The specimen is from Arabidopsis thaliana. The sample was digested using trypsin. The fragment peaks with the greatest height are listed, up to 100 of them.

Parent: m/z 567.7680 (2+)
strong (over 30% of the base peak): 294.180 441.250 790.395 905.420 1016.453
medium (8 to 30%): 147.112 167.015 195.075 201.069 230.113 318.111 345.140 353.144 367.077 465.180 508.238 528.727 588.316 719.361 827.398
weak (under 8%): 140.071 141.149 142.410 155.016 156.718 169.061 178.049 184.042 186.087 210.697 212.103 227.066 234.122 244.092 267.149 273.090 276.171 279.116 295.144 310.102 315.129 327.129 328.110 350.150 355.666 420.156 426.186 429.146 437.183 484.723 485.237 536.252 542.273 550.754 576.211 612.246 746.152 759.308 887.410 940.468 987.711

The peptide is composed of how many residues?
Residue count: 9.

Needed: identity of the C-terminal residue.
K = lysine.

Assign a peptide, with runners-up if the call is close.
1) TQDAMFFFK: 0.99

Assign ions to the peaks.
y7 905.420
y2 294.180
y6 790.395
y8-17 1016.453
y3 441.250
b2 230.113
y4 588.316
y8-18(2+) 508.238
int(DAM) 318.111
y5 719.361
int(DAMF) 465.180
y1 147.112
b3 345.140
int(FF-28) 267.149
y2-18 276.171
int(FF) 295.144
b2-18 212.103
int(QD) 244.092
int(AMF) 350.150
int(MFF) 426.186
b3-18 327.129
int(MF) 279.116
y7-18 887.410
int(QDA) 315.129
b3-17 328.110

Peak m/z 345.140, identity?
What appears at m/z 345.140 is b3, namely the first 3 residues (TQD), charge 1+.